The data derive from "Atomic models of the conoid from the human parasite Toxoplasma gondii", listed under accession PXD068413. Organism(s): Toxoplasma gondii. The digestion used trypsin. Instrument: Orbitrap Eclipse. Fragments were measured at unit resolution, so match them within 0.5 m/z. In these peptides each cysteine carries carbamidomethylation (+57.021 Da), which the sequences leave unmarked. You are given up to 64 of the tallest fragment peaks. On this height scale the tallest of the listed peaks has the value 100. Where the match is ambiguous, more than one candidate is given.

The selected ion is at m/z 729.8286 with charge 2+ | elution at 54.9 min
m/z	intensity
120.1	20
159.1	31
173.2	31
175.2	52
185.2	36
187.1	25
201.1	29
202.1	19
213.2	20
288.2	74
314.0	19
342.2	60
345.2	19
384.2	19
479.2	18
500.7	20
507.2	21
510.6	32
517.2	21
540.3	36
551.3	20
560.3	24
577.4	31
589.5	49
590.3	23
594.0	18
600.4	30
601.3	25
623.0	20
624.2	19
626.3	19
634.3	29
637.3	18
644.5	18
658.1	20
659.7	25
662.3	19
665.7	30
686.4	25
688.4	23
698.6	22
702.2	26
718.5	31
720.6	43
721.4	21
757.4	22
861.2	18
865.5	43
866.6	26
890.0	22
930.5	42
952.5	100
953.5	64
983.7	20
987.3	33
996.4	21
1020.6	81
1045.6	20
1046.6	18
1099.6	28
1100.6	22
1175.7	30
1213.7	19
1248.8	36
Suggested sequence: SASNFSFEGEDIR, probability 99%
Mods: none
Formula: C62H91N17O24
Error: +0.2 ppm
Protein's organism: Toxoplasma gondii
Measured neutral mass: 1457.643 Da
Residues the ladder does not order: G9-D11
Peaks accounted for:
immonium F: 120.1
b2: 159.1
y1: 175.2
y2: 288.2
b4-H2O: 342.2
a5: 479.2
b5: 507.2
y5: 589.5
y5 13C: 590.3
y12++: 686.4
y6: 718.5
precursor-H2O++: 720.6
y7: 865.5
y7 13C: 866.6
y8: 952.5
y8 13C: 953.5
y9: 1099.6
y9 13C: 1100.6
y10: 1213.7